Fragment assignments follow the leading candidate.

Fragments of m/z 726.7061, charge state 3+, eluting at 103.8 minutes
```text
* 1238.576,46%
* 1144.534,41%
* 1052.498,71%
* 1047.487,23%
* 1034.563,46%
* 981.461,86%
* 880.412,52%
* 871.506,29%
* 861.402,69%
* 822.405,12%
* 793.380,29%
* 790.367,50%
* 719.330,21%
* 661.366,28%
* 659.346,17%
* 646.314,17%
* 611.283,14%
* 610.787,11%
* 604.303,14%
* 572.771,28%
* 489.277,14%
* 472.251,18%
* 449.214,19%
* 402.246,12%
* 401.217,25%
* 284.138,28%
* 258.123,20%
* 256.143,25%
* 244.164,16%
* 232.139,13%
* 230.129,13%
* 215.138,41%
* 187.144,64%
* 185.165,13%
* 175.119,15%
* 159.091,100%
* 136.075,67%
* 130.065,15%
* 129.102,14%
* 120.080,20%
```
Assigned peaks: [(159.09, "imm(W)"), (861.40, "y8"), (136.08, "imm(Y)"), (790.37, "y7"), (1034.56, "b9"), (1144.53, "y10"), (871.51, "b8"), (572.77, "y10(2+)"), (661.37, "b6"), (284.14, "internal PW"), (256.14, "internal PW-CO"), (1047.49, "y9"), (719.33, "y6"), (258.12, "internal WA"), (449.21, "internal VPHD"), (472.25, "y4-NH3"), (659.35, "b11(2+)"), (175.12, "y1"), (604.30, "y5"), (489.28, "y4"), (185.17, "a2"), (230.13, "internal WA-CO"), (402.25, "y3")]
Suggested sequence: LVPHDVPIYPWAADDSLNR
Confidence: 99%
Other possibilities: none close
Mods: none; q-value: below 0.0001
Further peaks fit a co-eluting peptide: TLWATSFEDAVGR/2 at m/z 726.86, with b2 215.14, y2 232.14, b3 401.22, y6 646.31, y7 793.38, y8 880.41, y9 981.46, y10 1052.50, y11 1238.58

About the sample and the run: Enzyme used for proteolysis: trypsin. These are HCD spectra acquired on Orbitrap Exploris 480.